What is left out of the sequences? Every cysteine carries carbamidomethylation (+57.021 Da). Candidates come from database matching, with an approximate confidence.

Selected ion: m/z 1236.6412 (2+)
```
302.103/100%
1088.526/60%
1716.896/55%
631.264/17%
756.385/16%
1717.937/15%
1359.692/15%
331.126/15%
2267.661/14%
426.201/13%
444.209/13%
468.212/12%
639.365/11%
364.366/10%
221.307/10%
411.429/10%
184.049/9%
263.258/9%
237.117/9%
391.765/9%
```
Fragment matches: 1088.526 -> y10 | 1359.692 -> y13 | 1716.896 -> y16 | 331.126 -> b3 | 444.209 -> b4 | 756.385 -> b7 | 426.201 -> b4-H2O
Likeliest peptide: DNTLIQAPFLTGLPQSDSIANTR [60%]
Measured neutral mass: 2471.268 Da

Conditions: Digestion enzyme: trypsin. The mass spectrometer used was Q Exactive HF, with HCD as the fragmentation method.